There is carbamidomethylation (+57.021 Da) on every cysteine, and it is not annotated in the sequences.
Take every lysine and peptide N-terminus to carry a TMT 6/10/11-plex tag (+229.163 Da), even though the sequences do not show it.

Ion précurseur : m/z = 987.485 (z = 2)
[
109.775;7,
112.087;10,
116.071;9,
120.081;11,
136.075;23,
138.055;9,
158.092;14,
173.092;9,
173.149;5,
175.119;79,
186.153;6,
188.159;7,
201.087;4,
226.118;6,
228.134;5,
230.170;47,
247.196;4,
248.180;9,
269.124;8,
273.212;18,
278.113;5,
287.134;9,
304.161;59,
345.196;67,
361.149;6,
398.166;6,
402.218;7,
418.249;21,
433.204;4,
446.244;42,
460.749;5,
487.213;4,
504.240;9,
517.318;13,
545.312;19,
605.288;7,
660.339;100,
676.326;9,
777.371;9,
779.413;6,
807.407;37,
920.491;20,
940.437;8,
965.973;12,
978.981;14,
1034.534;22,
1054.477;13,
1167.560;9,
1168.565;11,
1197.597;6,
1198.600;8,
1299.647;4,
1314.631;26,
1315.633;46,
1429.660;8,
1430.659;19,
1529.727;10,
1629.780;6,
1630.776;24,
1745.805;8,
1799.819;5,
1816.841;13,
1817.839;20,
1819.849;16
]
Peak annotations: b(4)+ at 660.339, y(1)+ at 175.119, b(1)+ at 345.196, y(2)+ at 304.161, intact tag at 230.170, b(2)+ at 446.244, b(5)+ at 807.407, y(11)+ at 1314.631, imm Y at 136.075, b(7)+ at 1034.534, a(2)+ at 418.249, b(6)+ at 920.491, b(3)+ at 545.312, y(1)-NH3+ at 158.092, a(3)+ at 517.318, y(9)+ at 1054.477, y(10)+ isotope at 1168.565, imm F at 120.081, imm R-NH3 at 112.087, y(2)-NH3+ at 287.134, y(10)+ at 1167.560, y(6)+ at 676.326, y(7)+ at 777.371, internal TA at 173.092, y(4)+ at 504.240, y(12)+ at 1429.660, b(8)+ isotope at 1198.600, y(8)+ at 940.437, y(5)+ at 605.288, a(5)+ at 779.413, y(14)+ at 1629.780, b(8)+ at 1197.597, internal LN at 228.134, internal NY at 278.113, internal AE at 201.087, y(3)+ at 433.204, y(4)-NH3+ at 487.213
Top hit: DTVDFLNYTATAEER [0.99]
Modified residues: only the fixed ones; Formula: C83[13C]4H133N20[15N]O31; Calculated monoisotopic mass: 1972.9581 Da; Intensity explained: 71%; Species: Mus musculus; Residues the ladder does not order: none

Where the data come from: Biological source: Mus musculus. Conditions of this sample: material: primary lung fibroblasts; tmt channels: control, hypoosmotic, hyperosmotic, low temperature, high temperature (duplicates) mixed in one run. Proteins were subjected to digestion with trypsin. The mass spectrometer used was Q Exactive, with HCD as the fragmentation method.